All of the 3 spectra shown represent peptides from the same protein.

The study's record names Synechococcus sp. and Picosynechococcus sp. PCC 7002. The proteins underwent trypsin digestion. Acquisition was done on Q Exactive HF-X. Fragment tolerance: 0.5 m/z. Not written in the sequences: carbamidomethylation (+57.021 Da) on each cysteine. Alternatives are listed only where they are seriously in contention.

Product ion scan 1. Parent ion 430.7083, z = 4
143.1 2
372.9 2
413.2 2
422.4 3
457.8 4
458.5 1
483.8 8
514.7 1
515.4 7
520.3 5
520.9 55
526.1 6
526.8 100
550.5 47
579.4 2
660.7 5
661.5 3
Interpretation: AAEKYGADAVAHGCTAK [0.99]
What each peak is:
- y8++, 422.4
- y9++, 457.8
- y13++, 660.7
- y14+++, 483.8
- y15+++, 526.8
- b2, 143.1
- y16+++ or y11++, 550.5

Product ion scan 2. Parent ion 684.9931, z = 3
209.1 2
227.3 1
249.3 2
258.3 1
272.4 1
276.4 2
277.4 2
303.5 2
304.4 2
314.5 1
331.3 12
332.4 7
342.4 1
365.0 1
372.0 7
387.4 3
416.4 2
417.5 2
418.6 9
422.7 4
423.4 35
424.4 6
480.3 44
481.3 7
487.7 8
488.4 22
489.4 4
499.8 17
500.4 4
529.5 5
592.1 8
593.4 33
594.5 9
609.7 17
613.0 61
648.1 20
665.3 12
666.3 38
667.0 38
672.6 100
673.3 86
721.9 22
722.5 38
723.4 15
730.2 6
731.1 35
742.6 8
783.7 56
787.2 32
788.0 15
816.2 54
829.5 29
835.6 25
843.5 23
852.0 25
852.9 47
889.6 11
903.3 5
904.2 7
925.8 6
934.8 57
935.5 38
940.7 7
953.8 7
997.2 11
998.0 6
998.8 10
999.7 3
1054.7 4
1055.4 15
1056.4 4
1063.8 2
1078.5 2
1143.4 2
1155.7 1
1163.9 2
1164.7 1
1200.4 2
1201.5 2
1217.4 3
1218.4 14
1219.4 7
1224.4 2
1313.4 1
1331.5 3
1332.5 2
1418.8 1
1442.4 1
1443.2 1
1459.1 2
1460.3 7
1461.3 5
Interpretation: AISDTPDEPEYLEIGFEK [0.99]
What each peak is:
- y2, 276.4
- y3, 423.4
- y4, 480.3
- y5, 593.4
- y6, 722.5
- y7, 835.6
- y7++, 418.6
- y8, 998.8
- y8++, 499.8
- y10++, 613.0
- y13++, 783.7
- y16++, 934.8
- b4, 387.4
- b5, 488.4
- b8, 829.5
- b10, 1055.4
- b11++, 609.7
- b12++, 666.3
- b13++, 731.1
- b14++, 787.2
- b15++, 816.2
- b16++, 889.6
- b13-H2O++, 721.9
- y3 13C, 424.4
- y4 13C, 481.3
- b5 13C, 489.4
- y5 13C, 594.5
- y6 13C, 723.4
- y8 13C, 999.7
- b10 13C, 1056.4

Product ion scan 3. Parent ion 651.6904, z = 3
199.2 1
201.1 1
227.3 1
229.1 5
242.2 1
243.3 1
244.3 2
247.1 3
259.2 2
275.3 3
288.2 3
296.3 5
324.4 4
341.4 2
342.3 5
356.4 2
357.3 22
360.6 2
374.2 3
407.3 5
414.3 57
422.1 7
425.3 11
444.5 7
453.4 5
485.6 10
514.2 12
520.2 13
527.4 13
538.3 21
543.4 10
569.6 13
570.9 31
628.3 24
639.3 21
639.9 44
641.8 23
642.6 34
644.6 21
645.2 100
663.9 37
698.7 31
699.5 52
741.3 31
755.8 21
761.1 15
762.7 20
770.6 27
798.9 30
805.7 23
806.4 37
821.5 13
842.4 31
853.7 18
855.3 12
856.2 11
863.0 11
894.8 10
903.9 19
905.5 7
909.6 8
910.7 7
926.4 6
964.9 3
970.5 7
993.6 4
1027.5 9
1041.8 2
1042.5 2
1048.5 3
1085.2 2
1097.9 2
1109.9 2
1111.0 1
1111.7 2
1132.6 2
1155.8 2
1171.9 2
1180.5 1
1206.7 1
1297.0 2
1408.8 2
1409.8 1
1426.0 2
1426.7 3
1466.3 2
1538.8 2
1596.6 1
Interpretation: EVITLAADLGQGEELGPIK [0.99]
What each peak is:
- y3, 357.3
- y4, 414.3
- y5, 527.4
- y8, 842.4
- y9, 970.5
- y9++, 485.6
- y10, 1027.5
- y10++, 514.2
- y11++, 570.9
- y12++, 628.3
- y13++, 663.9
- y14++, 699.5
- y15++, 755.8
- y16++, 806.4
- y17++, 863.0
- b2, 229.1
- b3, 342.3
- b9, 926.4
- b11, 1111.7
- b14, 1426.7
- b15++, 770.6
- b16++, 798.9
- b4-H2O, 425.3
- b5-H2O, 538.3
- b14-H2O, 1408.8
- b18++ or y18-H2O++, 903.9
- b14-H2O 13C, 1409.8

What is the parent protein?
Argininosuccinate synthase (argG, B1XN65, Picosynechococcus sp.).

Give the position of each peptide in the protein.
EVITLAADLGQGEELGPIK (32-50), AAEKYGADAVAHGCTAK (107-123), AISDTPDEPEYLEIGFEK (209-226).

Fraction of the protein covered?
The sequence coverage is 54 of 399 residues, equal to 14%.